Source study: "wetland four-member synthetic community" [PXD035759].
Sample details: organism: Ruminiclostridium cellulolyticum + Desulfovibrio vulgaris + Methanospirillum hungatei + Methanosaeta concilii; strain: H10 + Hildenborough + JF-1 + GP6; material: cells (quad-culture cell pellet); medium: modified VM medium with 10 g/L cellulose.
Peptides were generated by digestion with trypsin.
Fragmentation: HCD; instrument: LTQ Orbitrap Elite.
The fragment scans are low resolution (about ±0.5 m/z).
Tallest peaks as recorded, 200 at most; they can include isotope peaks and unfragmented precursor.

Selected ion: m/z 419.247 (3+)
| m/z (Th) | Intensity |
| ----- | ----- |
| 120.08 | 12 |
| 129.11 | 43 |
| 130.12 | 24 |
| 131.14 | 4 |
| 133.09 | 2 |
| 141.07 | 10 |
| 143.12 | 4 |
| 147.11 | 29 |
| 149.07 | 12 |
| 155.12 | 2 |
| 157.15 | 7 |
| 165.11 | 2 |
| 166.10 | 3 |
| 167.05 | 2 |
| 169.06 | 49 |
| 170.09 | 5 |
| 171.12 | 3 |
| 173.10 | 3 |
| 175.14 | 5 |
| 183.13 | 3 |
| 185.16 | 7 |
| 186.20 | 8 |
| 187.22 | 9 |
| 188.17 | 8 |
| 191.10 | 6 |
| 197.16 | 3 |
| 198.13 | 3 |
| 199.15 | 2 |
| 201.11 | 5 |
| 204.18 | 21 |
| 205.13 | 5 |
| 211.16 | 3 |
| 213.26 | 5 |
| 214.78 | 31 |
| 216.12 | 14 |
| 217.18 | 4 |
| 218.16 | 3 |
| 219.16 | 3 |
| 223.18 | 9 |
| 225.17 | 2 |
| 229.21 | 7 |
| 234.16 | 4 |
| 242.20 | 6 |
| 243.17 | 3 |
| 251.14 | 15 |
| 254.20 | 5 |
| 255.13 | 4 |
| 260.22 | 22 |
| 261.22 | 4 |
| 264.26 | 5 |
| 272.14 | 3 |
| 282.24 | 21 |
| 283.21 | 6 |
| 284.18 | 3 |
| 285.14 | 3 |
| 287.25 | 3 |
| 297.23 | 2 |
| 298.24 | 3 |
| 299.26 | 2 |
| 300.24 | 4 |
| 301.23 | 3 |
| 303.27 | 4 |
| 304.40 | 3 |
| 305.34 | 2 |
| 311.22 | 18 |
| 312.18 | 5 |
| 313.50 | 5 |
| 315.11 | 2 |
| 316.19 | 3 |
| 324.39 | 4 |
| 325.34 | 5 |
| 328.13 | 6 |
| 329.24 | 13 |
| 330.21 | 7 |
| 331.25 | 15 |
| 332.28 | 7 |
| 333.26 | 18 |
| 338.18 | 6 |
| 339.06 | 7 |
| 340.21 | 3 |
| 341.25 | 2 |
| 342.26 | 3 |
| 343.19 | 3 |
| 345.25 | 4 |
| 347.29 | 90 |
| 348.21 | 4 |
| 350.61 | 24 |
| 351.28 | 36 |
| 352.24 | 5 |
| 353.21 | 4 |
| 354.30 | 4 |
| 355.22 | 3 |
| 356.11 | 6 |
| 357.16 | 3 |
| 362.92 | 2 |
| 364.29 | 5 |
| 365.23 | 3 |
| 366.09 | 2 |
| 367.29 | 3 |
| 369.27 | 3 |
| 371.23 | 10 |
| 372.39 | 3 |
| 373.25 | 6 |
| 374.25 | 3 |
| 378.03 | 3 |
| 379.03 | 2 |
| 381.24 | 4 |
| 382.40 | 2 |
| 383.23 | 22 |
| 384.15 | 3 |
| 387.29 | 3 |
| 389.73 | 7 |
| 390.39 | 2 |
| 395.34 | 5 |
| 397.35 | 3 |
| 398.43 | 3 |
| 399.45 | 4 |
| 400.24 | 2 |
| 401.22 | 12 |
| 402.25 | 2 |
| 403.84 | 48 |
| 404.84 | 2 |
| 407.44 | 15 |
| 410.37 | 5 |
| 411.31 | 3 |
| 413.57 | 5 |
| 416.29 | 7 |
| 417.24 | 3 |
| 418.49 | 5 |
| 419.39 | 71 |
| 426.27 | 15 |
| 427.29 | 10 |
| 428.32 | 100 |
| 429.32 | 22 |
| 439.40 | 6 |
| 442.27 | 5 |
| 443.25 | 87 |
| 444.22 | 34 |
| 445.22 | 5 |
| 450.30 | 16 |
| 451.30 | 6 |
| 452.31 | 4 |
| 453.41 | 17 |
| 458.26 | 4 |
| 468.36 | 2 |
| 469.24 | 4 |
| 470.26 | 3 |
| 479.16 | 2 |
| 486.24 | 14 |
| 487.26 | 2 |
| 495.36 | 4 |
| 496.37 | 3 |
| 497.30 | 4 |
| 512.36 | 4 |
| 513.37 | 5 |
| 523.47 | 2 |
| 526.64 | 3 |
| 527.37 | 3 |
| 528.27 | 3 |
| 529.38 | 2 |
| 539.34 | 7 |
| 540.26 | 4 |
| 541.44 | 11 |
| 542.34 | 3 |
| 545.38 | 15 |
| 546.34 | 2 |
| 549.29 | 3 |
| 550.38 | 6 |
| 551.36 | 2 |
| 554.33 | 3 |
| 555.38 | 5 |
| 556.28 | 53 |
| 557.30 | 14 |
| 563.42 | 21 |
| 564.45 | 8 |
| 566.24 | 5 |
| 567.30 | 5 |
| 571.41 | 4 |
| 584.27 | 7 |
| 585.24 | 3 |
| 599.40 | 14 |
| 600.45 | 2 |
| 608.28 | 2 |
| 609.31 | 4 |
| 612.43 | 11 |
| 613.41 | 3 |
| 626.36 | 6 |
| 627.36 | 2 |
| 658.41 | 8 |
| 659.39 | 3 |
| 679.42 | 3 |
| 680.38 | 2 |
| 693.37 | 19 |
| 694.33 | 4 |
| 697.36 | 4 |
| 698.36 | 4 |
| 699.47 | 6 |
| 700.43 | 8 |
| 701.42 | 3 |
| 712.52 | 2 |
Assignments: y1 +K (147.11) | y2 +I (260.22) | y3 +A (331.25) | y4 +P (428.32) | y4²⁺ (214.78) | y5 +I (541.44) | y6 +A (612.43) | y7²⁺ +S (350.61) | b2 +NT (216.12) | b3 +L (329.24) | y1-H2O (129.11) | b3-H2O (311.22) | b4-H2O (426.27) | y4 M+1 (429.32) | y5 M+1 (542.34) | y6 M+1 (613.41)
Leading candidate: NTLDLSAIPAIK (0.99)
PTMs: none
Molecular formula: C56H98N14O18
Cleavages seen: 9 of 11
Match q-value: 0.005
Protein: Phospho-2-dehydro-3-deoxyheptonate aldolase (Ccel_2071, B8I3Y3)
Species: Ruminiclostridium cellulolyticum
Neutral mass: 1254.719 Da